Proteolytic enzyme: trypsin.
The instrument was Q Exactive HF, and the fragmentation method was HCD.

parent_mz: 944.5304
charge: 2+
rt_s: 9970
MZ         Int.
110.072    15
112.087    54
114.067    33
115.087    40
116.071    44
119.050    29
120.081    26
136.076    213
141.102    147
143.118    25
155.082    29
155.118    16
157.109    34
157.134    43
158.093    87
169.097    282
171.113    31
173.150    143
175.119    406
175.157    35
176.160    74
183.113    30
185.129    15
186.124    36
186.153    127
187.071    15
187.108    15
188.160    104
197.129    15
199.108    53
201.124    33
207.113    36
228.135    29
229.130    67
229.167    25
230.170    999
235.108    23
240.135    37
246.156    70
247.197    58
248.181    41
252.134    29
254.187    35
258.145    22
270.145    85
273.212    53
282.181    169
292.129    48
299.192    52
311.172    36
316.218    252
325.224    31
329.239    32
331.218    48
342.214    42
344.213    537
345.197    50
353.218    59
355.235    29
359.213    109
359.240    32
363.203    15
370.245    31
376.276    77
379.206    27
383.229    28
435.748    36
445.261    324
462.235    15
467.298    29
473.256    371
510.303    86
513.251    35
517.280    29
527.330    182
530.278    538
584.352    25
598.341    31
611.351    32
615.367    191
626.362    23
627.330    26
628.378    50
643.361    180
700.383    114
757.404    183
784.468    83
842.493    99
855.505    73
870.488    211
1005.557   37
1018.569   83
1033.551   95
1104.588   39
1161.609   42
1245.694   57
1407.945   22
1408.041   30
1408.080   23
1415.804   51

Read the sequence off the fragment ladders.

For precursor m/z 944.5304 and charge 2+: neutral mass 1887.046 Da.

y ions, from the C-terminus, starting at water plus a proton (19.018):
y1 175.119: +156.101 = R
y2 246.156: +71.037 = A
y3 359.240: +113.084 = L/I
y5 527.330: +168.090 = possibly A + P
y6 628.378: +101.048 = T
y? 784.468: +156.090 = possibly R, or G + V
y? 855.505: +71.037 = A
y? 1018.569: +163.064 = Y
y? 1245.694: +227.125 = possibly A + R, or L/I + N, or Q + V
y? 1415.804: +170.110 = possibly A + V, or G + L/I
From the last y ion to the whole peptide (MH+): 472.25 = possibly D + Q, or E + N, or G + W, after taking off the terminal +229.16

b series from the N-terminal end, starting value H+ (1.007):
b1 344.213: +343.206 = N with the terminal +229.16
b2 473.256: +129.043 = E
b3 530.278: +57.022 = G
b4 643.361: +113.083 = L/I
b5 700.383: +57.022 = G
b6 757.404: +57.021 = G
b7 870.488: +113.084 = L/I
b8 1033.551: +163.063 = Y
b9 1104.588: +71.037 = A
b10 1161.609: +57.021 = G

Between the cleavages of b 1161.609 and y 628.378, by the precursor mass: 99.07 = V

These singly charged ions give only part of the sequence: [TMT6plex]-NEGLGGLYAGVT<gap 168.090>LAR. Read L as L or I.

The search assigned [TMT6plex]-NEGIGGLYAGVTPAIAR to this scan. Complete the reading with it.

168.090 = PA (calculated 168.090)
The peptide's calculated mass is 1887.042 Da.

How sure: secure, 99%
Peak assignments:
y1: 175.119
y2: 246.156
y3: 359.240
y5: 527.330
y6: 628.378
y8: 784.468
y9: 855.505
y10: 1018.569
y13: 1245.694
y15: 1415.804
b1: 344.213
b2: 473.256
b3: 530.278
b4: 643.361
b5: 700.383
b6: 757.404
b7: 870.488
b8: 1033.551
b9: 1104.588
b10: 1161.609
y1-18: 157.109
y1-17: 158.093
y2-17: 229.130
y3-17: 342.214
y5-17: 510.303
y6-17: 611.351
b3-17: 513.251
a1: 316.218
a2: 445.261
a4: 615.367
a7: 842.493
a8: 1005.557
internal PA-28: 141.102
internal GI-28: 143.118
internal AI-28: 157.134
internal PA: 169.097
internal GI: 171.113
internal VT-18: 183.113
internal AI: 185.129
internal EG: 187.071
internal TP: 199.108
internal VT: 201.124
internal YA-28: 207.113
internal GIG: 228.135
internal YA: 235.108
internal GVT-18: 240.135
internal TPA-18: 252.134
internal GVT: 258.145
internal TPA: 270.145
internal PAI: 282.181
internal YAG: 292.129
internal PAIA: 353.218
internal TPAI: 383.229
imm(R-17): 112.087
imm(Y): 136.076
whole tag: 230.170